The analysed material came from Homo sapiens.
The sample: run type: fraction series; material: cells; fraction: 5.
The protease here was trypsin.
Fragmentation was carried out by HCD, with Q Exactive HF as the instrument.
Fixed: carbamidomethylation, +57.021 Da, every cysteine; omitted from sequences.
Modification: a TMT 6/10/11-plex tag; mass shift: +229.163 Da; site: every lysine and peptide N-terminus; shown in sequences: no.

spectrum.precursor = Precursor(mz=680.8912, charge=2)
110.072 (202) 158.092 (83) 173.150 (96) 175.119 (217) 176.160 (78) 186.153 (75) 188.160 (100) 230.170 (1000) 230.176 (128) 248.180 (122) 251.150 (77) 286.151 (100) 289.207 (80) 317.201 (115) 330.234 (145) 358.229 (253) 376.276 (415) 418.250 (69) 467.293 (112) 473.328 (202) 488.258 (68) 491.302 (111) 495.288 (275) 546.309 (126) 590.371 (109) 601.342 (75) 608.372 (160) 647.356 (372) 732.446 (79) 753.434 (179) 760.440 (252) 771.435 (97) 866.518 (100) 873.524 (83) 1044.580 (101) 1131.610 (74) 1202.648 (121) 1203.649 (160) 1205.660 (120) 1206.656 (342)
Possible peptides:
#1 STQTILGQQR (confidence 0.99)
Modified residues: only the fixed ones
Calculated mass: 1359.7673 Da
Mass error: +0.4 ppm
Protein match: Genetic suppressor element 1 (GSE1, Q14687)
Neutral mass: 1359.768 Da
Order taken from the database: G7-Q9
Interpreted peaks: 230.170 tag ion, 647.356 b(4), 760.440 b(5), 175.119 y(1), 546.309 b(3), 317.201 b(1), 1044.580 y(9), 286.151 y(2)-17, 158.092 y(1)-17, 873.524 b(6), 289.207 a(1), 732.446 a(5), 601.342 y(5), 418.250 b(2), 488.258 y(4)